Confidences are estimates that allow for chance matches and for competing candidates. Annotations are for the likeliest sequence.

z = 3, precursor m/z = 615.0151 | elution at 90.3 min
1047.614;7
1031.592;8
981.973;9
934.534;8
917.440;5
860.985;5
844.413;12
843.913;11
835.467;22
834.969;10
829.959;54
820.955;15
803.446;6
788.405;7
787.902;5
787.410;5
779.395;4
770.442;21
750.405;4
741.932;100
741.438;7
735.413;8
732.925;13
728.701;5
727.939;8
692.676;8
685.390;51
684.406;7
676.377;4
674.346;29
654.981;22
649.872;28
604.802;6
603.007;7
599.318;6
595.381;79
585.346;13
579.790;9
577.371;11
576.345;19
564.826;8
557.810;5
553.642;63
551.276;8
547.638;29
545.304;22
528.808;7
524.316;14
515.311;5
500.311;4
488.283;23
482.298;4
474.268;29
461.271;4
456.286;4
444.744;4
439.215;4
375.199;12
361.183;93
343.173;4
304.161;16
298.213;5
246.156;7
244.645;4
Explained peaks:
- y2, 304.161
- y3-H2O, 343.173
- y3, 361.183
- y8²⁺, 444.744
- y4, 474.268
- b10²⁺, 528.808
- y5, 545.304
- y15³⁺, 553.642
- b11-H2O²⁺, 576.345
- b11²⁺, 585.346
- b12²⁺, 649.872
- y6, 674.346
- b13²⁺, 685.390
- b14-H2O²⁺, 732.925
- b14²⁺, 741.932
- b15²⁺, 770.442
- y15-H2O²⁺, 820.955
- y15²⁺, 829.959
- b16²⁺, 834.969
Ranking:
  IAPVKLDFATLEALGER [99%]
Calculated mass: 1842.0251 Da
Precursor mass error: -0.9 ppm
Cleavages seen: 9 of 16
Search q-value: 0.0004
Stretches of unproven order: I1-A2, P3-A9

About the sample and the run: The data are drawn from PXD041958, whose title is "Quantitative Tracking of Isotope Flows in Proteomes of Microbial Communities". The sample: organism: acid mine drainage microbial community; material: biofilm; time: time point 0; setting: laboratory bioreactor, 40 °C, aerobic. The protein sample was treated with trypsin for digestion. Instrument: LTQ Orbitrap Velos; fragmentation: CID.